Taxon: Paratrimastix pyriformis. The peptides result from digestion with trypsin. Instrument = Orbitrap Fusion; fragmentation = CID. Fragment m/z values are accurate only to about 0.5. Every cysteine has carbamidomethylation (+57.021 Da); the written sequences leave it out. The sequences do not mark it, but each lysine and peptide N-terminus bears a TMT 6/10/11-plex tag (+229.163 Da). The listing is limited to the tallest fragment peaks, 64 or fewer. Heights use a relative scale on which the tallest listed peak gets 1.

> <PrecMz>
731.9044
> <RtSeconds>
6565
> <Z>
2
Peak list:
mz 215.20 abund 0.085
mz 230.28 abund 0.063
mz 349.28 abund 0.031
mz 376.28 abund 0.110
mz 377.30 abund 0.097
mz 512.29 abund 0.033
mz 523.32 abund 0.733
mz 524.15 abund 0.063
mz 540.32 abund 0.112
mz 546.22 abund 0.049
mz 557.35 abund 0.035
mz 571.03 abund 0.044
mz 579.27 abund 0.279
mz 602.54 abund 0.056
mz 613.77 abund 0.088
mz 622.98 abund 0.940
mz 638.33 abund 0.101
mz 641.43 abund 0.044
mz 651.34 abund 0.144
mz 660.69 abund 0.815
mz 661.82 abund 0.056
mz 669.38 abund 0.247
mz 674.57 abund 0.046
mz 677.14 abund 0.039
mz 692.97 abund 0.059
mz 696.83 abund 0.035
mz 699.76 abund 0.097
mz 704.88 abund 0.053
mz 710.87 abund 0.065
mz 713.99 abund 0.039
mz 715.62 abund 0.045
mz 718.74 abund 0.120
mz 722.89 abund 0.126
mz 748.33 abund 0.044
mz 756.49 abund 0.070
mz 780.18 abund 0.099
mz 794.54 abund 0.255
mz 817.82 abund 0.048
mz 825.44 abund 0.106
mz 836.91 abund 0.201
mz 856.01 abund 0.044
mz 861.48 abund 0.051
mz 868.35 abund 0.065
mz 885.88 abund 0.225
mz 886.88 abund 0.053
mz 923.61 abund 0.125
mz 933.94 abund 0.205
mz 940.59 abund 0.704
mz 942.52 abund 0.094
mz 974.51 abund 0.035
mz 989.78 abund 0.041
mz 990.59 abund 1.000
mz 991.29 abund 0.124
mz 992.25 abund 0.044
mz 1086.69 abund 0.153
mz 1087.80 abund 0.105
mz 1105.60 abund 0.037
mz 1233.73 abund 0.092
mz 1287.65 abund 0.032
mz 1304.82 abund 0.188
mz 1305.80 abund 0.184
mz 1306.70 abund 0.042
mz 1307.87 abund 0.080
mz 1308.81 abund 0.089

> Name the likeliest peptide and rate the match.
FYEGVDFK, probability 0.99

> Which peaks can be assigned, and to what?
349.28: a1+ | 376.28: y1+ | 512.29: a2+ | 523.32: y2+ | 524.15: y2+ iso1 | 540.32: b2+ | 638.33: y3+ | 641.43: a3+ | 651.34: b3-H2O+ | 669.38: b3+ | 722.89: parent-H2O++ | 794.54: y5+ | 825.44: b5+ | 923.61: y6+ | 940.59: b6+ | 1086.69: y7+ | 1087.80: y7+ iso1